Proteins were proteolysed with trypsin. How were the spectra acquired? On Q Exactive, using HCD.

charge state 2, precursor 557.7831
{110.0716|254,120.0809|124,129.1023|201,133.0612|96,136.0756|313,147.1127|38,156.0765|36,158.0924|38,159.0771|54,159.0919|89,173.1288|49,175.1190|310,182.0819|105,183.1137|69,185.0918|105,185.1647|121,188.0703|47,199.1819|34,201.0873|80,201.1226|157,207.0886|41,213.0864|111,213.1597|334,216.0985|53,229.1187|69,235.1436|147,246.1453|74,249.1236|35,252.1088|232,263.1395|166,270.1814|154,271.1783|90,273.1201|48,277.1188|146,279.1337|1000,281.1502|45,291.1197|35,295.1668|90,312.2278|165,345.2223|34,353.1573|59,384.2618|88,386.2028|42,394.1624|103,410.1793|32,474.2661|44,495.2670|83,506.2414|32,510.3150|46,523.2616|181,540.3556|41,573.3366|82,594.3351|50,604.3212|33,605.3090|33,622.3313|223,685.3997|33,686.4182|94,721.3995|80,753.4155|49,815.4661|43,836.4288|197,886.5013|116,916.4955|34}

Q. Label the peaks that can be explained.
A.
182.0819 y1
279.1337 y2
394.1624 y3
252.1088 b2
353.1573 b3
410.1793 b4
523.2616 b5
622.3313 b6
721.3995 b7
836.4288 b8
506.2414 b5-NH3
604.3212 b6-H2O
605.3090 b6-NH3
495.2670 a5
594.3351 a6
270.1814 GLV internal
273.1201 NTG internal
312.2278 LVV internal
386.2028 NTGL internal
110.0716 imm(H)
136.0756 imm(Y)

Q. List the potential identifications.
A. HNTGLVVDPY
Assignment confidence: 0.99

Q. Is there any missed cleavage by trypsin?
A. Count: 0.

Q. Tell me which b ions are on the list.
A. b2, b3, b4, b5, b6, b7 and b8.

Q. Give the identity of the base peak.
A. m/z 279.1337 represents y2, namely the last 2 residues (PY), charge 1+.